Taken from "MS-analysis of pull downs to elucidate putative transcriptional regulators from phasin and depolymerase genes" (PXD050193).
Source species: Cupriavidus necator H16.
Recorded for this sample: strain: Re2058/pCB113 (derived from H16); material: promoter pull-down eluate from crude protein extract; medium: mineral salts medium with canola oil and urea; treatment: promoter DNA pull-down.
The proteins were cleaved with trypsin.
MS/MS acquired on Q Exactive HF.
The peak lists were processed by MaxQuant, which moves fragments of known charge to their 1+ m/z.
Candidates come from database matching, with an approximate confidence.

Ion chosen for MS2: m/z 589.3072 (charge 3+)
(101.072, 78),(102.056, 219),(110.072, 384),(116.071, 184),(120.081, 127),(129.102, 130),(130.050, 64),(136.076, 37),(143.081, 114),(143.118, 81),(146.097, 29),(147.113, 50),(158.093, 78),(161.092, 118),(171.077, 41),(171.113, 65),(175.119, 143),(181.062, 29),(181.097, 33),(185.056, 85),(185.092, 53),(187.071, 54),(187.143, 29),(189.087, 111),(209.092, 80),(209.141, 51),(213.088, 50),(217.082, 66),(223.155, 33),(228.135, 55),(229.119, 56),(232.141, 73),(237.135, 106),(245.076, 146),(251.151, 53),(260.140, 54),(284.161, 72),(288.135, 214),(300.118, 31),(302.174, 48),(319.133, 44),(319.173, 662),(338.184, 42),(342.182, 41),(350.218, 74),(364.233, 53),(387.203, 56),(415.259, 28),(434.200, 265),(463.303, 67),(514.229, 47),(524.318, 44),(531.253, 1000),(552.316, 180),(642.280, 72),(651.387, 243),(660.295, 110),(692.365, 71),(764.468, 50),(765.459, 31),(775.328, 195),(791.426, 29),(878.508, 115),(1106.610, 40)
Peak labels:
175.119: y_1
232.141: y_2
319.173: y_3
434.200: y_4
531.253: y_5
660.295: y_6
775.328: y_7
189.087: b_2
302.174: b_3
415.259: b_4
552.316: b_5
651.387: b_6
764.468: b_7
878.508: b_9
1106.610: b_11
158.093: y_1-NH3
209.092: y_4-NH3^2
514.229: y_5-NH3
642.280: y_6-H2O
171.077: b_2-H2O
284.161: b_3-H2O
161.092: a_2
524.318: a_5
143.118: internal LG-CO
171.113: internal LG
185.092: internal PD-CO
209.141: internal HV-CO
213.088: internal PD
217.082: internal DE-CO
223.155: internal LH-CO
228.135: internal LGG
229.119: internal LD
237.135: internal HV
245.076: internal DE
251.151: internal LH
300.118: internal PDS
350.218: internal LHV
364.233: internal LLH
463.303: internal LLHV
102.056: Imm-E
110.072: Imm-H
Proposed peptide: STLLHVLGGLDEPDSGR
Assignment confidence: high, 99%
Formula: C75H124N22O27
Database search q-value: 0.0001
Protein match: Lipoprotein-releasing system ATP-binding protein LolD (lolD, Q0KCF6)
Protein positions: 68-84
Neutral mass: 1764.900 Da
Order taken from the database: S1-T2